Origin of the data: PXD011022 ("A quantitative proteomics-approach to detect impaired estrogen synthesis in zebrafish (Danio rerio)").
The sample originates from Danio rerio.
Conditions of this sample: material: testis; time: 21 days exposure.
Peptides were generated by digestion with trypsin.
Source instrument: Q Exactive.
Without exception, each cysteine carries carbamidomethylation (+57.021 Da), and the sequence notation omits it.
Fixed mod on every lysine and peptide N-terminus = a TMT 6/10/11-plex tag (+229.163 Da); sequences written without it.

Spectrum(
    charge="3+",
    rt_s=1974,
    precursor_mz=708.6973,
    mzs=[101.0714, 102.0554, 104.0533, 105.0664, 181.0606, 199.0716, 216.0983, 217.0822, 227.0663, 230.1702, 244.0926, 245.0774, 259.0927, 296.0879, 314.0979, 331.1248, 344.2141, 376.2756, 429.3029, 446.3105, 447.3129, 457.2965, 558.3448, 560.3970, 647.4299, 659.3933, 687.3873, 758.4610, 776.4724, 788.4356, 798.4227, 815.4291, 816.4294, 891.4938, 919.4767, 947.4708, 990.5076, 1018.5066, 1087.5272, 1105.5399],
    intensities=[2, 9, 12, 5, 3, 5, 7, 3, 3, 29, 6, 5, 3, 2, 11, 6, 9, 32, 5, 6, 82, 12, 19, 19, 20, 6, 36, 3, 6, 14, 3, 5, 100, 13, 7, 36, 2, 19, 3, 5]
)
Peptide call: NLTEEMASQDESIAK
Confidence in the match: 0.99
Also possible: nothing close
Calculated mass: 2123.0822 Da | Error: -5.7 ppm | Share of listed intensity explained: 94% | Cleavages seen: 14 of 14 | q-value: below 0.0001 | Observed mass: 2123.070 Da
Assigned peaks:
- b5, 816.4294
- y2, 447.3129
- b6, 947.4708
- b4, 687.3873
- y1, 376.2756
- whole tag, 230.1702
- y4, 647.4299
- b7, 1018.5066
- y3, 560.3970
- b3, 558.3448
- a5, 788.4356
- y6, 891.4938
- b2, 457.2965
- Imm-M, 104.0533
- Imm-E, 102.0554
- b1, 344.2141
- a6, 919.4767
- internal SQ, 216.0983
- a4, 659.3933
- internal SQD, 331.1248
- internal QD, 244.0926
- y5, 776.4724
- internal DE, 245.0774
- a2, 429.3029
- b8, 1105.5399
- internal ES-18, 199.0716
- internal EE, 259.0927
- internal ES, 217.0822
- internal DE-18, 227.0663
- b8-18, 1087.5272
- b5-18, 798.4227
- y5-18, 758.4610
- Imm-Q, 101.0714
- a7, 990.5076